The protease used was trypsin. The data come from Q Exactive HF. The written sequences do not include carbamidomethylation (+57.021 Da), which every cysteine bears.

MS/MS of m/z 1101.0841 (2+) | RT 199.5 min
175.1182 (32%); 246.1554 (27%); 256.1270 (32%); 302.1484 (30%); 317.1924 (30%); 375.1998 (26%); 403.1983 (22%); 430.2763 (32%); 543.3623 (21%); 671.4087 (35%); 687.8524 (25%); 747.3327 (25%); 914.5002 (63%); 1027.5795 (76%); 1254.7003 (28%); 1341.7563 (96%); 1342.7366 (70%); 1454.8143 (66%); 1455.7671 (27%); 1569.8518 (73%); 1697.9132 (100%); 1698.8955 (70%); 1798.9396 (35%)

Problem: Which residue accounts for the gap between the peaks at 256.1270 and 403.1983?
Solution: The gap equals 147.0713 and corresponds to phenylalanine (F), which has a residue mass of 147.0684.

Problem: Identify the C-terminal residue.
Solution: The residue is arginine (R).

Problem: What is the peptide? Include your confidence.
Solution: TPGFTGADLSNLLNEGAILAAR
How sure: very high
Alternative assignments: none

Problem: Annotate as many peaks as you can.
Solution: y1 175.12, y2 246.16, b3 256.13, internal-PGF 302.15, y3 317.19, a4 375.20, b4 403.20, y4 430.28, y5 543.36, y7 671.41, b8 747.33, y9 914.50, y10 1027.58, y12 1254.70, y13 1341.76, y14 1454.81, y15 1569.85, y17 1697.91, y18 1798.94

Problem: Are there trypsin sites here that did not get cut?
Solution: No.

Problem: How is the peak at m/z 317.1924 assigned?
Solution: Peak m/z 317.1924 -> y3: the last 3 residues (AAR), charge 1+.

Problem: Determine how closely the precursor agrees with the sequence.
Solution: That is an error of +2.2 ppm, since the calculated m/z is 1101.0817.